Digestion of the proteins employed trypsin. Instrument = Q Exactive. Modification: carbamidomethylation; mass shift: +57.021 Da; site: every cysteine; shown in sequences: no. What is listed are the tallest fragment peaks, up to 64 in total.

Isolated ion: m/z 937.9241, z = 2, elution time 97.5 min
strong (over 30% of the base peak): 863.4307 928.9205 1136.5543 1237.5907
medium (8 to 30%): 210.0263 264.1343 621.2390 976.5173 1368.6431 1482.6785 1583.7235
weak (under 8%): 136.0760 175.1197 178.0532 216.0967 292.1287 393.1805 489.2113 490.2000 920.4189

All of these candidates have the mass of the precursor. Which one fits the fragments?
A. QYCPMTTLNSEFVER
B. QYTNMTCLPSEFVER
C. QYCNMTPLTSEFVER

B, sequence QYTNMTCLPSEFVER. Counting the matched b and y ions gives 3 for A, 10 for B and 3 for C.

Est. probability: 0.99
Ions assigned: 175.1197 y1; 863.4307 y7; 976.5173 y8; 1136.5543 y9; 1237.5907 y10; 1368.6431 y11; 1482.6785 y12; 1583.7235 y13; 292.1287 b2; 393.1805 b3; 489.2113 b4-18; 490.2000 b4-17; 621.2390 b5-17; 264.1343 a2; 928.9205 parent-18^2; 216.0967 internal TN; 136.0760 immonium Y